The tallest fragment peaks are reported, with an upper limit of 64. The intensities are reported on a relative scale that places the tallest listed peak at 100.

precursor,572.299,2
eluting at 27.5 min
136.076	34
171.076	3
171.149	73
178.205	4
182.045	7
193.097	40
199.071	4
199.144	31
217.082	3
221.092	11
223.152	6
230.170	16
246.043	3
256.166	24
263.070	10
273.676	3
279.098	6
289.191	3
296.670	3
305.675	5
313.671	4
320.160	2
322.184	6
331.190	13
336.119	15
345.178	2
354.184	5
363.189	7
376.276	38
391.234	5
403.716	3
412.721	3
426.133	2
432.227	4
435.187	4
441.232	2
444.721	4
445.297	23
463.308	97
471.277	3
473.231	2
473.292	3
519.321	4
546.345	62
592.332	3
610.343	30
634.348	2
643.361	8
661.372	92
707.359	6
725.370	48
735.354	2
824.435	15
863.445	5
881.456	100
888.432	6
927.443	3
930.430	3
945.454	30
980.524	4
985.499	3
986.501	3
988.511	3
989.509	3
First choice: VVGYDM[Oxidation]SK[TMT6plex]
Match confidence: very high, 99%
Could also be: -
Matched intensity: 89%; Backbone bonds with an ion: 6 of 7; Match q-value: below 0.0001; From protein: Sterol carrier protein 2 (Scp2, P32020); Organism: Mus musculus; Order not shown by the fragments: none
What each peak is: 136.076 is imm(Y); 171.149 is a2; 193.097 is int GY-CO; 199.144 is b2; 221.092 is int GY; 230.170 is intact tag; 256.166 is b3; 263.070 is int DM[Oxidation]; 279.098 is int YD; 320.160 is int VGY; 331.190 is y4-CH4SO++; 336.119 is int GYD; 354.184 is y4-H2O++; 363.189 is y4++; 376.276 is y1; 412.721 is y5-CH4SO++; 426.133 is int YDM[Oxidation]; 435.187 is int VGYD; 441.232 is y6-CH4SO++; 444.721 is y5++; 445.297 is y2-H2O; 463.308 is y2; 473.231 is y6++; 546.345 is y3-CH4SO; 592.332 is y3-H2O; 610.343 is y3; 661.372 is y4-CH4SO; 707.359 is y4-H2O; 725.370 is y4; 824.435 is y5-CH4SO; 881.456 is y6-CH4SO; 888.432 is y5; 927.443 is y6-H2O; 945.454 is y6; 980.524 is y7-CH4SO

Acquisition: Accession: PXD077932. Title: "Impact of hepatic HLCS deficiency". The sample under study is from Mus musculus. The sample: run type: fraction series; material: liver; genotype: Hlcs floxed; time: 24 h fasted; tmt mix: eGFP-injected control and iCre-injected Hlcs liver knockout; fraction: 23. Cleavage enzyme: trypsin. MS2 spectra: HCD, acquired on Orbitrap Fusion Lumos.